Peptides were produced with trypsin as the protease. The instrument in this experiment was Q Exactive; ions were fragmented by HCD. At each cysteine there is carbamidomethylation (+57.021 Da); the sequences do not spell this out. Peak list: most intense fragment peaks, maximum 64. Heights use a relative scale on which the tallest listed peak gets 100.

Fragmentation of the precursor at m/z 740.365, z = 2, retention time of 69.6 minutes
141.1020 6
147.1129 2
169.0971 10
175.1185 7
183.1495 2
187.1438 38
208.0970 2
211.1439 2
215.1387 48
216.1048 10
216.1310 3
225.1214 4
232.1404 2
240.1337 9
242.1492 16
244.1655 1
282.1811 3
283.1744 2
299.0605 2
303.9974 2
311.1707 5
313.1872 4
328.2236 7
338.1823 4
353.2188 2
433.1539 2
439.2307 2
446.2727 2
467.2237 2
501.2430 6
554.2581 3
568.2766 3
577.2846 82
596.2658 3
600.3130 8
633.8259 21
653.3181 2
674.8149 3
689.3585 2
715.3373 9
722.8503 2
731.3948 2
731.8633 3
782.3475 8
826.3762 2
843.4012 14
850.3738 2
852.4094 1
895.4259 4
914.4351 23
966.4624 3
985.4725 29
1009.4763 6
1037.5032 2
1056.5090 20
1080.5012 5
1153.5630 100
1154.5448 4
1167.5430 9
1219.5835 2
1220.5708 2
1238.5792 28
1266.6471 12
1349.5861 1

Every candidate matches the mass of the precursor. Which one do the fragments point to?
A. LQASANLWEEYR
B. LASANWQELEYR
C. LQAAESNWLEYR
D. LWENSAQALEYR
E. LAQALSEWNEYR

Answer: A
Matches (b and y ions) = 12 for A, 3 for B, 7 for C, 3 for D and 5 for E.

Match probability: 0.99
Annotated peaks:
175.12 → y1
338.18 → y2
467.22 → y3
596.27 → y4
782.35 → y5
895.43 → y6
1009.48 → y7
1080.50 → y8
1167.54 → y9
1238.58 → y10
242.15 → b2
313.19 → b3
1220.57 → y10-H2O
674.81 → y11-H2O²⁺
225.12 → b2-NH3
568.28 → b6-NH3
Apparently also in the isolation window: TILPAAAQDVYYR (2+, m/z 740.89): b2 215.14, b3 328.22, y3 501.24, y4 600.31, y5 715.34, y6 843.40, y7 914.44, y8 985.47, y9 1056.51, y10 1153.56, y11 1266.65